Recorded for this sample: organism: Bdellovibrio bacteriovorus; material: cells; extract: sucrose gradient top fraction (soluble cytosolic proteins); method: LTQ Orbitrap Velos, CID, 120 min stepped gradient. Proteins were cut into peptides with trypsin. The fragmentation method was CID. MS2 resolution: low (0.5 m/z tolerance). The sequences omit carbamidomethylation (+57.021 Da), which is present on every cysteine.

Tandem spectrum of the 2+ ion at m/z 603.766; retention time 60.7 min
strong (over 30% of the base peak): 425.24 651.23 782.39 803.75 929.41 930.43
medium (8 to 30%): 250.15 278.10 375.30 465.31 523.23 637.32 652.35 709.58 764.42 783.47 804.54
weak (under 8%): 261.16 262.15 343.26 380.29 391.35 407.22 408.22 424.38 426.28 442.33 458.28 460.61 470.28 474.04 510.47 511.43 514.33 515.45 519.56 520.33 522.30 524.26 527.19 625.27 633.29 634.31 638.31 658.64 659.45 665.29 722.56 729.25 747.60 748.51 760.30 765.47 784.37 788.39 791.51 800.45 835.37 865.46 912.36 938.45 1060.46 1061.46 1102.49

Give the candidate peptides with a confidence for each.
NYFMQM(+15.99)QTK
Conf.: 99%

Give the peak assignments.
250.15 (a2), 261.16 (b2-NH3), 262.15 (y4²⁺), 278.10 (b2), 407.22 (b3-H2O), 408.22 (b3-NH3), 425.24 (b3), 426.28 (b3+i), 465.31 (y7²⁺), 523.23 (y4), 524.26 (y4+i), 633.29 (y5-H2O), 634.31 (y5-NH3), 651.23 (y5), 652.35 (y5+i), 764.42 (y6-H2O), 782.39 (y6), 783.47 (y6+i), 912.36 (y7-NH3), 929.41 (y7), 930.43 (y7+i), 1060.46 (b8), 1061.46 (b8+i)

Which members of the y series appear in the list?
y4, y5, y6 and y7.

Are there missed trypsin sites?
None present.

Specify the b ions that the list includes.
b2, b3 and b8.

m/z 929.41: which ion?
The identity of the m/z 929.41 peak is y7: the last 7 residues (FMQMQTK), charge 1+.